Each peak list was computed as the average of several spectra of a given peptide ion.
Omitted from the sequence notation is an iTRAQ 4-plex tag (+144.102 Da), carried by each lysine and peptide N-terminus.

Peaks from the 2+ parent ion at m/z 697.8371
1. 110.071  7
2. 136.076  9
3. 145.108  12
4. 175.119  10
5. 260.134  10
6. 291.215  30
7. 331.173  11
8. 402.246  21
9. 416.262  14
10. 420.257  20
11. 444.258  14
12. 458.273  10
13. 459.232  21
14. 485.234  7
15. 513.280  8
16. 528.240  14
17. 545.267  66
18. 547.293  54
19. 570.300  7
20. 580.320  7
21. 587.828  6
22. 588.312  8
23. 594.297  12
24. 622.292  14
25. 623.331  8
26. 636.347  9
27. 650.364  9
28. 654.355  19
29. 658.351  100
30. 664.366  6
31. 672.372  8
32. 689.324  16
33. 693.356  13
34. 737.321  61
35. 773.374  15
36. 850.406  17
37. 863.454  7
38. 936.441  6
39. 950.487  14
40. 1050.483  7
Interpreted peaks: 136.08 imm. Y, 145.11 cleaved tag, 175.12 y1, 459.23 b3, 528.24 y5-17, 545.27 y5, 594.30 a4, 622.29 b4, 658.35 y6, 689.32 p-17^2+, 737.32 b5, 773.37 y7, 850.41 b6, 936.44 y8, 1050.48 y9
Likeliest peptide: AENYDIPSADR - high
Calculated monoisotopic mass: 1393.6596 Da
Matched intensity: 54%
Order not shown by the fragments: A1-E2, P7-D10

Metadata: In terms of species, the sample is from Plasmodium falciparum. Fragmentation = HCD.